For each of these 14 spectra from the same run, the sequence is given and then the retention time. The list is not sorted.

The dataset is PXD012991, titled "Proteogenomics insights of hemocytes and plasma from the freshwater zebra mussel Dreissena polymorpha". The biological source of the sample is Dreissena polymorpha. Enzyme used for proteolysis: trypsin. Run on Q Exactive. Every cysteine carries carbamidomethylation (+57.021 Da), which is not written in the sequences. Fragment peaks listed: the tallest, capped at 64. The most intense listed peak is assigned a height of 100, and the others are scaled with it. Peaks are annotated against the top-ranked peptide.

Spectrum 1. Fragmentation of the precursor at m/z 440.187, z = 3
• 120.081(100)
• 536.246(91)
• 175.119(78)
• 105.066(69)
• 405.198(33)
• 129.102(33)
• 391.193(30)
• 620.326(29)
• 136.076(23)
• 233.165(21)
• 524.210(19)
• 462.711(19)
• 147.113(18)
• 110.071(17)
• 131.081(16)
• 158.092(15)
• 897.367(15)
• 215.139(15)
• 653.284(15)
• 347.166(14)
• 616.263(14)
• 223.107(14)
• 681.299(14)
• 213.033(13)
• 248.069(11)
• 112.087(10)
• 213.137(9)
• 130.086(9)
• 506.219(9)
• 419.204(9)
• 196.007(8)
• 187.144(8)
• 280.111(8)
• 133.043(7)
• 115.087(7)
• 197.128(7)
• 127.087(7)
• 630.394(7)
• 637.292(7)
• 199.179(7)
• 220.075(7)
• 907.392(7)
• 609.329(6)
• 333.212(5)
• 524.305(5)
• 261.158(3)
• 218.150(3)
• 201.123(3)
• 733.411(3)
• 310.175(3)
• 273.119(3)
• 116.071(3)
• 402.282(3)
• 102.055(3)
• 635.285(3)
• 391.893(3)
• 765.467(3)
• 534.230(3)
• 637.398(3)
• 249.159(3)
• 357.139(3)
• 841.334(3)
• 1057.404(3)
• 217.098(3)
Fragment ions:
112.087  imm. R-NH3
120.081  imm. F
133.043  imm. C(cam)
158.092  y1-NH3
175.119  y1
220.075  a2
248.069  b2
273.119  y2-NH3
391.193  y3
405.198  y6²⁺
419.204  internal-FDR
462.711  y7²⁺
506.219  y4
534.230  internal-DRFD
536.246  y8²⁺
616.263  y9²⁺
653.284  y5
907.392  y7-NH3
Rank 1: SCFDRFDTDR
Match probability: 99%
Alternative assignments: none
Recorded at 36.2 min

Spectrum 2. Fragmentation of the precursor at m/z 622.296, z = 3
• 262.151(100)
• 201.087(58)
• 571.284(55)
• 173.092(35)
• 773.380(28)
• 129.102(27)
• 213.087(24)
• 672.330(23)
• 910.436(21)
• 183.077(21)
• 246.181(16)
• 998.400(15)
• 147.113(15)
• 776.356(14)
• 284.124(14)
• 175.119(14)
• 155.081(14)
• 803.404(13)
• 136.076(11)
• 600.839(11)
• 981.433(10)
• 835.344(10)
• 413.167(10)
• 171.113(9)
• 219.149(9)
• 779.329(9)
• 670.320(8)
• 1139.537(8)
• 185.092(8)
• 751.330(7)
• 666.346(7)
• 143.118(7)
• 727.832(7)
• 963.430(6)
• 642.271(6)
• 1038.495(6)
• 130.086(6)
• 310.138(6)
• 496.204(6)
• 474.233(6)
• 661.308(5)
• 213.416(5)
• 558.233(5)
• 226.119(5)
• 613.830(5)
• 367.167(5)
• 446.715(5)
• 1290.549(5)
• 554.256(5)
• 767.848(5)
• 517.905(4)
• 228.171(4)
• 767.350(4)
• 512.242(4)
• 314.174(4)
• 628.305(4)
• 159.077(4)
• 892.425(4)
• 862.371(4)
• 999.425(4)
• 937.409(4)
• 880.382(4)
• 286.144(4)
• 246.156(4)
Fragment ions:
173.092  a2
175.119  y1
183.077  b2-H2O
185.092  internal-PD-CO
201.087  b2
213.087  internal-PD
262.151  y2
284.124  internal-PDA
286.144  y5²⁺
310.138  internal-PPD
314.174  b3
413.167  internal-PDAE
446.715  y8-H2O²⁺
474.233  y4
517.905  y14³⁺
554.256  y5-NH3
571.284  y5
642.271  internal-PDAETQ
661.308  y12-H2O²⁺
670.320  y12²⁺
672.330  y6
727.832  y13²⁺
767.350  y14-H2O²⁺
767.848  y14-NH3²⁺
773.380  y7
776.356  y14²⁺
892.425  y8-H2O
910.436  y8
1038.495  y9
1139.537  y10
Rank 1: EALPDAETQHTTPPDSR
Match probability: 99%
Alternative assignments: none
Recorded at 30.5 min

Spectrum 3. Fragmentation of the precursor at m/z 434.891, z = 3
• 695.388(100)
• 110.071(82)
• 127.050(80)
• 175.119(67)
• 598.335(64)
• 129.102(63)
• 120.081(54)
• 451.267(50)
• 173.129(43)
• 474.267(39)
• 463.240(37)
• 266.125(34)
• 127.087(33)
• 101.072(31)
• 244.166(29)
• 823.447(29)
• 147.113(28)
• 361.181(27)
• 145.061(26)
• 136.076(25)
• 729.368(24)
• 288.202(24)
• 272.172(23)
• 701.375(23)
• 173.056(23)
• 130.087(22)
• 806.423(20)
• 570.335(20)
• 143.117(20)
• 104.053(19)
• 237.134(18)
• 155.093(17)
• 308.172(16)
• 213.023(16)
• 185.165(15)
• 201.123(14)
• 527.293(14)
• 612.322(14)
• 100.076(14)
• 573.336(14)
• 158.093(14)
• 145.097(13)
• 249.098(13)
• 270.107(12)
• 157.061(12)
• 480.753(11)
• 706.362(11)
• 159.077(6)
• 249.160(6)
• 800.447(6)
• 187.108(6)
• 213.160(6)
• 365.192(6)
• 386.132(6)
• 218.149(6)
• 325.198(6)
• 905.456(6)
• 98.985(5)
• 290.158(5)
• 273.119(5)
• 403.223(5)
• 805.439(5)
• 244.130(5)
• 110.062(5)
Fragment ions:
101.072  imm. Q
110.071  imm. H
120.081  imm. F
136.076  imm. Y
145.061  a2
158.093  y1-NH3
173.056  b2
175.119  y1
288.202  y2
308.172  internal-AVH
365.192  internal-VHQ
451.267  y3
480.753  y7²⁺
598.335  y4
695.388  y5
806.423  y6-NH3
823.447  y6
Rank 1: GDAVHQPFYIR
Match probability: 99%
Alternative assignments: none
Recorded at 43.4 min

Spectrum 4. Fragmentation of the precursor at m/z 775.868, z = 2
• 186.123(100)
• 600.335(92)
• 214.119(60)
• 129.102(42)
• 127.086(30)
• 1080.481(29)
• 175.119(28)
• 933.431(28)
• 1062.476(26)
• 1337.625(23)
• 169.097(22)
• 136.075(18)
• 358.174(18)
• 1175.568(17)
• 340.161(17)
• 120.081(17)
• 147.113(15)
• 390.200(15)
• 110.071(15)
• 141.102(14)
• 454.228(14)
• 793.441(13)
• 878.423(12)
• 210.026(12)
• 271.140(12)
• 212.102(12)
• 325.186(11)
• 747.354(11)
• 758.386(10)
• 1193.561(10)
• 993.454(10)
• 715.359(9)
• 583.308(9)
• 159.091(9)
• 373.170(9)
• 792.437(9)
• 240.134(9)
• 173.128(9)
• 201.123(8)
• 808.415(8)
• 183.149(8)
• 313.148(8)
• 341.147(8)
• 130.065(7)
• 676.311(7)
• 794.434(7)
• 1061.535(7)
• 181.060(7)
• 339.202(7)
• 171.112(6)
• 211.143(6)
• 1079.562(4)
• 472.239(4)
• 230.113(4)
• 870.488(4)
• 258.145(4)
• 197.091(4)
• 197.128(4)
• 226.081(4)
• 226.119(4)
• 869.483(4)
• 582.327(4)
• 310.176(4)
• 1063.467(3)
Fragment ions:
129.102  y1-H2O
136.075  imm. Y
147.113  y1
173.128  internal-SI-CO
183.149  internal-PL-CO
186.123  a2
197.091  b2-NH3
201.123  internal-SI
211.143  internal-PL
214.119  b2
258.145  y2-H2O
271.140  b3
325.186  internal-PLN
340.161  b4-H2O
341.147  b4-NH3
358.174  b4
373.170  y3-NH3
390.200  y3
454.228  b5-NH3
582.327  y5-H2O
583.308  y5-NH3
600.335  y5
715.359  y6
878.423  y7
993.454  y8
1062.476  y9-H2O
1063.467  y9-NH3
1080.481  y9
1175.568  y10-H2O
1193.561  y10
1337.625  y12
Rank 1: NVGSISDYDPLNEK
Match probability: 99%
Alternative assignments: none
Recorded at 60.4 min

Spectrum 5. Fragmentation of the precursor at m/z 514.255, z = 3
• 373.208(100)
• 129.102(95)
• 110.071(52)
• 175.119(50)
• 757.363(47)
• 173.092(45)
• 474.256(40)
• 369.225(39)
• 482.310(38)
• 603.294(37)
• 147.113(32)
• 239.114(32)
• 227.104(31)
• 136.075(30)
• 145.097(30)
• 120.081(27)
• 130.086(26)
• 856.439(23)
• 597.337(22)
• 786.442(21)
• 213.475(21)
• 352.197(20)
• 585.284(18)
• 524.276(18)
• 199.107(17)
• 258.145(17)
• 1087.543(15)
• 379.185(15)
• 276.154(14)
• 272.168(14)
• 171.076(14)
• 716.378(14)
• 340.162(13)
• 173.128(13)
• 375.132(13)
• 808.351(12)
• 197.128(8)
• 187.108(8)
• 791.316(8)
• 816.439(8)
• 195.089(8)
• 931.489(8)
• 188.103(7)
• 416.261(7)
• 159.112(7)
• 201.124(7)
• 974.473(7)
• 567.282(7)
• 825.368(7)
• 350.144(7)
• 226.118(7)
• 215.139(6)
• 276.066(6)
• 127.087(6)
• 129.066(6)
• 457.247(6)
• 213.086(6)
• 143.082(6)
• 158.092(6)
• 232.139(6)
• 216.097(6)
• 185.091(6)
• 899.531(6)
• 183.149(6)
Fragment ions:
110.071  imm. H
129.102  y1-H2O
130.086  y1-NH3
147.113  y1
187.108  y3²⁺
188.103  a2
216.097  b2
258.145  y2-H2O
276.154  y2
340.162  b6-NH3²⁺
352.197  internal-THI
373.208  y3
474.256  y4
567.282  b5
585.284  y5-H2O
603.294  y5
716.378  y6
808.351  b7-NH3
825.368  b7
974.473  y8
1087.543  y9
Rank 1: NTTHIEEIETPEK
Match probability: 99%
Alternative assignments: none
Likely interfering peptide: TAVCDIPPR, charge 2, m/z 514.76; its peaks: b2 173.092, y1 175.119, y2 272.168, y3 369.225, y4 482.310, y5 597.337, y6 757.363
Recorded at 31.2 min

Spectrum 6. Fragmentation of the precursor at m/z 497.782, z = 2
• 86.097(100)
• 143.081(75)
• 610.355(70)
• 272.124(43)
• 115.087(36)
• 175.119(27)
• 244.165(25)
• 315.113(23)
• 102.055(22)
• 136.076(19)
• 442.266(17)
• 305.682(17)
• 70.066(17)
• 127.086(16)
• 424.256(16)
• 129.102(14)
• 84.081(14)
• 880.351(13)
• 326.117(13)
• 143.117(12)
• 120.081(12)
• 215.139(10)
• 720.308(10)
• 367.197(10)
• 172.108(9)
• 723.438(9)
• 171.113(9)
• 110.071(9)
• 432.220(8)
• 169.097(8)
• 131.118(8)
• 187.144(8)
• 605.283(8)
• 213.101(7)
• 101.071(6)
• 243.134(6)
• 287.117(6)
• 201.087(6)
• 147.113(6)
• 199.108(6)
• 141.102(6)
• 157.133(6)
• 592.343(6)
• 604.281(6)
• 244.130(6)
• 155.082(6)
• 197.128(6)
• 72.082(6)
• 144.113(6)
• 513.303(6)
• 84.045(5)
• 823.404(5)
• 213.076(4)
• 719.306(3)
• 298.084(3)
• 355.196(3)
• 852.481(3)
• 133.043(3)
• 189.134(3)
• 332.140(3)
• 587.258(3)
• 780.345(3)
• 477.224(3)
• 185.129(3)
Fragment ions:
70.066  imm. P
84.045  imm. E-H2O
84.081  imm. K-NH3
86.097  imm. L/I
102.055  imm. E
115.087  a2
129.102  y1-H2O
141.102  internal-PA-CO
143.081  b2
147.113  y1
169.097  internal-PA
171.113  internal-PT-CO
199.108  internal-PT
201.087  internal-AE
215.139  internal-EL-CO
243.134  internal-EL
244.130  a3
244.165  y2
272.124  b3
305.682  y6²⁺
367.197  b4-H2O
424.256  y4-H2O
442.266  y4
513.303  y5
592.343  y6-H2O
610.355  y6
723.438  y7
852.481  y8
Rank 1: AAELPAPTPK
Match probability: 99%
Alternative assignments: none
Recorded at 33.6 min

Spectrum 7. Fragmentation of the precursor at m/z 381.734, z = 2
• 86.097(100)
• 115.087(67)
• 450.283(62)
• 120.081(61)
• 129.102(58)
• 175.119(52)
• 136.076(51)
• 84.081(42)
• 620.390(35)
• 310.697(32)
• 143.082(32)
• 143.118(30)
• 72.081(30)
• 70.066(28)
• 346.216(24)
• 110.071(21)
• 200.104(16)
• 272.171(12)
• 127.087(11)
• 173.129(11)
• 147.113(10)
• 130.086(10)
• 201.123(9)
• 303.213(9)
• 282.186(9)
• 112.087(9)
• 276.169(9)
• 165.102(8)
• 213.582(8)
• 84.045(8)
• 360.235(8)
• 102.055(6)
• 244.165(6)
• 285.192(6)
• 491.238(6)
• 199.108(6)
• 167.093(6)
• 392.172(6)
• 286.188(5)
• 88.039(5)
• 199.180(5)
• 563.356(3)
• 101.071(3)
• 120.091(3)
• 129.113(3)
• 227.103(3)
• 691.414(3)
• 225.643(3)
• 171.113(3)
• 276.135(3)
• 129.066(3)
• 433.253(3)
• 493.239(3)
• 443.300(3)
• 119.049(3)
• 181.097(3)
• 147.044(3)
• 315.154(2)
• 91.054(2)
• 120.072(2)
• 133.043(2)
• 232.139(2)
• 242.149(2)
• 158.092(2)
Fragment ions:
84.081  imm. K-NH3
86.097  imm. L/I
101.071  internal-AG-CO
112.087  imm. R-NH3
115.087  a2
120.081  imm. F
129.066  internal-AG
129.113  imm. R
143.082  b2
143.118  internal-GI-CO
158.092  y1-NH3
171.113  internal-GI
175.119  y1
200.104  b3
242.149  internal-AGI
276.169  internal-FK
282.186  y4²⁺
286.188  y2-NH3
303.213  y2
310.697  y5²⁺
346.216  y6²⁺
433.253  y3-NH3
450.283  y3
620.390  y5
Rank 1: AAGIFKR
Match probability: 99%
Alternative assignments: none
Recorded at 20.4 min

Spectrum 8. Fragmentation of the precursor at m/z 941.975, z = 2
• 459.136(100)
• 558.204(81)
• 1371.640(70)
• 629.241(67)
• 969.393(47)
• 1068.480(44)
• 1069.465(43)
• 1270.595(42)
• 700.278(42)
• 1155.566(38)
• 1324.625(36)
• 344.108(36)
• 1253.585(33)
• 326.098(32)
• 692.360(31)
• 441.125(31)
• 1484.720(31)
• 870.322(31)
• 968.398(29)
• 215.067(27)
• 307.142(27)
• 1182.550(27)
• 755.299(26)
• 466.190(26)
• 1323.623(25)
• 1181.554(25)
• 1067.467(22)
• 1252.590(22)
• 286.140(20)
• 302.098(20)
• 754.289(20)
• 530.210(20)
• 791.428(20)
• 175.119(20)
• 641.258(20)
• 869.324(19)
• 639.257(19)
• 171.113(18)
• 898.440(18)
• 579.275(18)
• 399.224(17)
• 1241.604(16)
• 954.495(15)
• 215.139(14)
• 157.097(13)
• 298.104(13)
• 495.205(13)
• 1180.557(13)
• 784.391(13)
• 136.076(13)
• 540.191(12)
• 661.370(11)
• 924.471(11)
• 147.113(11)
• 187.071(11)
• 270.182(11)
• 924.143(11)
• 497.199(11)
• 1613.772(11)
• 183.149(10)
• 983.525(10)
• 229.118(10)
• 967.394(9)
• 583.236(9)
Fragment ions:
136.076  imm. Y
171.113  b2
175.119  y1
270.182  b3
286.140  internal-GVE
399.224  b4
466.190  y3
579.275  y4
692.360  y5
791.428  y6
954.495  y7
1155.566  y9
1252.590  y10-H2O
1253.585  y10-H2O iso1
1270.595  y10
1371.640  y11
1484.720  y12
1613.772  y13
Rank 1: IGVELTDSNYVLLCMR
Match probability: 99%
Alternative assignments: none
Recorded at 80.5 min

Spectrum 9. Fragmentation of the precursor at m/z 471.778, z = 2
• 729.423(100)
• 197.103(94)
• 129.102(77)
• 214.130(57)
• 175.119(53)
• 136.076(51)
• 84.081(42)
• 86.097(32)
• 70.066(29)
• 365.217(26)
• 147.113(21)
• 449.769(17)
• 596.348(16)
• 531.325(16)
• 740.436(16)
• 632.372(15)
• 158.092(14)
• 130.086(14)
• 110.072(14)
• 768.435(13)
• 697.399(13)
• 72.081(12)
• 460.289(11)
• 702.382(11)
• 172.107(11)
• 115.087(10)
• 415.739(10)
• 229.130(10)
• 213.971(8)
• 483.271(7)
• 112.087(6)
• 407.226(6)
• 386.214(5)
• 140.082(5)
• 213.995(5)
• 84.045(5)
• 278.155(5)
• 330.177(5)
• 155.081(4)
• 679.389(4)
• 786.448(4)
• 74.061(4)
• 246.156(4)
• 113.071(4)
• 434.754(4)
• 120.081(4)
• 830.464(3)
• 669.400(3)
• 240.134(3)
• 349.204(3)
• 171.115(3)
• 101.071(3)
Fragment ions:
70.066  imm. P
74.061  imm. T
86.097  imm. L/I
112.087  imm. R-NH3
158.092  y1-NH3
175.119  y1
197.103  b2-NH3
214.130  b2
229.130  y2-NH3
246.156  y2
330.177  y3-NH3
349.204  b7²⁺
365.217  y7²⁺
434.754  y8-NH3²⁺
460.289  y4
483.271  b5
531.325  y5
596.348  b6
632.372  y6
669.400  a7
679.389  b7-H2O
697.399  b7
729.423  y7
740.436  a8
768.435  b8
Rank 1: GRPTALTAR
Match probability: 99%
Alternative assignments: none
Recorded at 15.8 min

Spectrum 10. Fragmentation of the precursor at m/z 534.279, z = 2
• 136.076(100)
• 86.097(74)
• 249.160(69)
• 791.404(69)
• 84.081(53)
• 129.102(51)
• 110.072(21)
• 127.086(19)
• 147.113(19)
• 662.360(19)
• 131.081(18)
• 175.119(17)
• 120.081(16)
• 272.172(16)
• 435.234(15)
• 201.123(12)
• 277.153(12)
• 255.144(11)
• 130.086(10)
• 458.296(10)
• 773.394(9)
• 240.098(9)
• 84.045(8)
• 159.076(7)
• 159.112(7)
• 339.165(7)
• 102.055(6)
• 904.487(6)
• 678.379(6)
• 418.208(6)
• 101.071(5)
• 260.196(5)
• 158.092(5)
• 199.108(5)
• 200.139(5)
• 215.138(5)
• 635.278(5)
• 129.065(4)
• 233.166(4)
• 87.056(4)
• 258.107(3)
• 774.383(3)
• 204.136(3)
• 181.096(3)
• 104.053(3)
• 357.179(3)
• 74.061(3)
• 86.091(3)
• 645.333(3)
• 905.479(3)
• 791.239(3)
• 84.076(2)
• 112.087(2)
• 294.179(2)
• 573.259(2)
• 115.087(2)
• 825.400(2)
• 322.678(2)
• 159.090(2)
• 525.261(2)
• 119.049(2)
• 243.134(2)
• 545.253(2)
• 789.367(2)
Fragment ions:
84.045  imm. E-H2O
86.097  imm. L/I
101.071  imm. Q
102.055  imm. E
112.087  imm. R-NH3
136.076  imm. Y
158.092  y1-NH3
175.119  y1
215.138  internal-IE-CO
240.098  internal-EQ-H2O
243.134  internal-IE
249.160  a2
255.144  y2-NH3
258.107  internal-EQ
272.172  y2
277.153  b2
339.165  internal-EQV-H2O
357.179  internal-EQV
418.208  y3-NH3
435.234  y3
645.333  y5-NH3
662.360  y5
773.394  y6-H2O
774.383  y6-NH3
791.404  y6
904.487  y7
Rank 1: YIEQVYPR
Match probability: 99%
Alternative assignments: none
Recorded at 40.5 min

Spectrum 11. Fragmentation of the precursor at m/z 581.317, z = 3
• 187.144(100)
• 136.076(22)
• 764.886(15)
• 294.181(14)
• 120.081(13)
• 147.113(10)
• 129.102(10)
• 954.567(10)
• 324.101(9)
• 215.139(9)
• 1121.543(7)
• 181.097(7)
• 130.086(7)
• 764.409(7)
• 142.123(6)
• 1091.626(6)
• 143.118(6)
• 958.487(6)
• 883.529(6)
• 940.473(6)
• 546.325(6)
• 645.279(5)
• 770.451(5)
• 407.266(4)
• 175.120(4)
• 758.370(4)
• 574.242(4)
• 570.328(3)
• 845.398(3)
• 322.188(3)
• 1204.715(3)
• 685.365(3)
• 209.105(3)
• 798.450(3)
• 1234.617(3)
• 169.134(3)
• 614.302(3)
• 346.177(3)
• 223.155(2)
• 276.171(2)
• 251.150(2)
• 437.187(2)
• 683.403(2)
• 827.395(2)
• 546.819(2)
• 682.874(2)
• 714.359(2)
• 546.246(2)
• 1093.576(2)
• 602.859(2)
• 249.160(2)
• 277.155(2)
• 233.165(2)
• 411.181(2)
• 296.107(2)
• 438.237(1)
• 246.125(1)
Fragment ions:
120.081  imm. F
129.102  y1-H2O
130.086  y1-NH3
136.076  imm. Y
147.113  y1
187.144  a2
209.105  internal-HA
215.139  b2
223.155  internal-LH-CO
251.150  internal-LH
276.171  y2-H2O
277.155  y2-NH3
294.181  y2
296.107  internal-YC-CO
322.188  internal-LHA
324.101  internal-YC
407.266  y3
411.181  internal-CLH
437.187  internal-IYC
570.328  y4
574.242  internal-YCLH
602.859  y10²⁺
682.874  y11²⁺
764.409  y12²⁺
770.451  y6
883.529  y7
954.567  y8
1091.626  y9
1204.715  y10
Rank 1: TIYCLHALSLYLFK
Match probability: 99%
Alternative assignments: none
Recorded at 78.6 min

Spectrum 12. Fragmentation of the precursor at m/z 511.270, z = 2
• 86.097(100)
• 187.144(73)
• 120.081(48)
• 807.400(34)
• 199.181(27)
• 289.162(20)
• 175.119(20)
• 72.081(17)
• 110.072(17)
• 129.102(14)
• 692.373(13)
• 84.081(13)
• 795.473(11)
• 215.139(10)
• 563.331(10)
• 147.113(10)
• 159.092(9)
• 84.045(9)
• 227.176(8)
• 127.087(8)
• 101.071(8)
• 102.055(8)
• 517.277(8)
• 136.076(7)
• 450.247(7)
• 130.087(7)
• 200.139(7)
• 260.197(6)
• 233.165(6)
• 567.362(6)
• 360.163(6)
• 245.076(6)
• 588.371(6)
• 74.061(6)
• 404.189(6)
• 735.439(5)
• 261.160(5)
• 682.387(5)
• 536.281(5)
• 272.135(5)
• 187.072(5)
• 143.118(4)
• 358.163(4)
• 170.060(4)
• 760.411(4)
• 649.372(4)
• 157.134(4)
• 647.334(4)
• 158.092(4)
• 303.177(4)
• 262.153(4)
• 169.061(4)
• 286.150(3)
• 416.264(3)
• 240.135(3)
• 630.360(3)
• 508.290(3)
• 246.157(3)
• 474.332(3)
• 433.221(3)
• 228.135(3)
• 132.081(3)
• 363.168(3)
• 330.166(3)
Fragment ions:
74.061  a1
84.045  imm. E-H2O
86.097  imm. L/I
101.071  imm. Q
102.055  imm. E
120.081  imm. F
158.092  y1-NH3
175.119  y1
187.144  a2
215.139  b2
233.165  internal-LF-CO
245.076  internal-DE
261.160  internal-LF
286.150  y2-NH3
303.177  y2
330.166  b3
358.163  internal-LDE
433.221  y3-NH3
450.247  y3
563.331  y4
692.373  y5
807.400  y6
Rank 1: TLDELFQR
Match probability: 99%
Alternative assignments: none
Recorded at 61.0 min

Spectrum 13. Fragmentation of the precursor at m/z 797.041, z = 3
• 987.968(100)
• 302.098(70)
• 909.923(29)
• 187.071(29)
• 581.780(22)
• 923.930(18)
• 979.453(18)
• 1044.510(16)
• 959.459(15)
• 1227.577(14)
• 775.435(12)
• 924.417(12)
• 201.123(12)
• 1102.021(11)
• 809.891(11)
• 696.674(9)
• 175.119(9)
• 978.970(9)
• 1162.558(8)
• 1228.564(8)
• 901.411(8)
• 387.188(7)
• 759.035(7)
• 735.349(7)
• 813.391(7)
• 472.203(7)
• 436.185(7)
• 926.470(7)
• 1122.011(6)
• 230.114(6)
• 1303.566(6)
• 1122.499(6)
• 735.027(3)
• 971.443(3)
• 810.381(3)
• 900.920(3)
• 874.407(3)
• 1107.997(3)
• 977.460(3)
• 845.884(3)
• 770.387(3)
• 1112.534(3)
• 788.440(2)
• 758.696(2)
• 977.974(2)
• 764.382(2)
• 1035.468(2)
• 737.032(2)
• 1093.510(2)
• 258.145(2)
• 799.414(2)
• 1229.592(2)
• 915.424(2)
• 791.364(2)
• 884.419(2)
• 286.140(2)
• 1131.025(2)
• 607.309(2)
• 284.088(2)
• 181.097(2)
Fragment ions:
187.071  b2
258.145  y2-H2O
284.088  b3-H2O
286.140  internal-DIG
302.098  b3
436.185  y3
472.203  b5
581.780  y10²⁺
696.674  y19³⁺
758.696  y21³⁺
791.364  precursor-NH3³⁺
809.891  y14²⁺
874.407  y15²⁺
900.920  y16-H2O²⁺
901.411  y16-NH3²⁺
909.923  y16²⁺
959.459  y17²⁺
977.460  b19²⁺
978.970  y18-H2O²⁺
979.453  y18-NH3²⁺
987.968  y18²⁺
1044.510  y19²⁺
1093.510  y20-NH3²⁺
1102.021  y20²⁺
1112.534  b11
1122.011  b21²⁺
1162.558  y10
Rank 1: DADIGVAEANRDAGIREAECEK
Match probability: 99%
Alternative assignments: none
Recorded at 40.3 min

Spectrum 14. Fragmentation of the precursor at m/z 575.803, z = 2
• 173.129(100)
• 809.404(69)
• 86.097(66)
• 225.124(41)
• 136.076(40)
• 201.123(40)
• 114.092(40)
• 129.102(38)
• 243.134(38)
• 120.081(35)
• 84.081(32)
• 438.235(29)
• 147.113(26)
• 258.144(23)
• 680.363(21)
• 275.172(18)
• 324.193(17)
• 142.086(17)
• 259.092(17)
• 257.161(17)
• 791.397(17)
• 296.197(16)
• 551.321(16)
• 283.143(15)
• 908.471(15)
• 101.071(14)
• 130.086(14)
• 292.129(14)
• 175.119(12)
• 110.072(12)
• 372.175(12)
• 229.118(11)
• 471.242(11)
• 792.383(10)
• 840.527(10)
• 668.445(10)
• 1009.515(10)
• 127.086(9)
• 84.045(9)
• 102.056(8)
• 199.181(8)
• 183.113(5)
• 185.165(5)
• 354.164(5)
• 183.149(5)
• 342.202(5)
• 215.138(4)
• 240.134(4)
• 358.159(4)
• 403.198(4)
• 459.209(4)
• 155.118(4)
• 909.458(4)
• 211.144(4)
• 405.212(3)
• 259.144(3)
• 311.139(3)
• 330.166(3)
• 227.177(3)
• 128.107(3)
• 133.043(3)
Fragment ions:
84.045  imm. E-H2O
84.081  imm. K-NH3
86.097  imm. L/I
101.071  imm. Q
102.056  imm. E
114.092  a1
129.102  y1-H2O
130.086  y1-NH3
136.076  imm. Y
142.086  b1
147.113  y1
173.129  internal-TV-CO
183.113  internal-TV-H2O
201.123  internal-TV
215.138  a2
225.124  b2-H2O
229.118  internal-VE
243.134  b2
257.161  y2-H2O
258.144  y2-NH3
259.092  internal-EE
275.172  y2
292.129  internal-YQ
324.193  b3-H2O
330.166  internal-TVE
342.202  b3
354.164  internal-EEL-H2O
358.159  internal-VEE
372.175  internal-EEL
405.212  internal-LYQ
438.235  y3
459.209  internal-TVEE
471.242  b4
551.321  y4
680.363  y5
791.397  y6-H2O
792.383  y6-NH3
809.404  y6
908.471  y7
1009.515  y8
Rank 1: (+42.01)-VTVEELYQK
Match probability: 99%
Alternative assignments: none
Recorded at 74.3 min